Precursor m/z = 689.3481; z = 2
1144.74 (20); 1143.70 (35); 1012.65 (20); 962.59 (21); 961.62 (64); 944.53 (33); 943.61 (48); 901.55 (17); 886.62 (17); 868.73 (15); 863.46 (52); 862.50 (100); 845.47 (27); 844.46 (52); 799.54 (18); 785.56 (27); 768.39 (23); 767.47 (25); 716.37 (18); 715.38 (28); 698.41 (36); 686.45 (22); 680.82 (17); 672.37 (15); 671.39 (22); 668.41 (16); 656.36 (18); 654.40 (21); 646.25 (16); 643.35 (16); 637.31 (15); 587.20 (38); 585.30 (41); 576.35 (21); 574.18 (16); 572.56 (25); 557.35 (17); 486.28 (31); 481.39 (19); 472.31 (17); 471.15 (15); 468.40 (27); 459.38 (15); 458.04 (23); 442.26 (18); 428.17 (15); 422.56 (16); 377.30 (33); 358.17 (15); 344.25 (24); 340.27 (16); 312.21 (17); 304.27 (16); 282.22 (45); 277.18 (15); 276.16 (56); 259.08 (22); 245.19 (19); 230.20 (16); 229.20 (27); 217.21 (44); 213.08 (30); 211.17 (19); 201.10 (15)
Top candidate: FQTPDGSEVLSVV
Assignment confidence: near certain, 99%
Chemical formula: C61H96N14O22; Theoretical neutral mass: 1376.6824 Da; Mass error: -0.5 ppm; Share of listed intensity explained: 37%; Bonds covered: 7 of 12; Specificity: one end was not made by the enzyme; Order taken from the database: F1-Q2, P4-G6, S7-E8
Marked peaks: [(217.21, "y2"), (276.16, "b2"), (304.27, "y3"), (377.30, "b3"), (646.25, "b6"), (715.38, "b7-18"), (844.46, "b8-18"), (862.50, "b8"), (863.46, "b8 iso1"), (943.61, "b9-18"), (944.53, "b9-18 iso1"), (961.62, "b9"), (962.59, "b9 iso1"), (1143.70, "b11-18"), (1144.74, "b11-18 iso1")]

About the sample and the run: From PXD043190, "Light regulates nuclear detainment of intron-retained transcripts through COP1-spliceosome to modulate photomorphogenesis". The analysed material came from Arabidopsis thaliana. Proteolysis was carried out with trypsin. Acquisition details: instrument Orbitrap Fusion, fragmentation HCD. Fragments were measured at unit resolution, so match them within 0.5 m/z.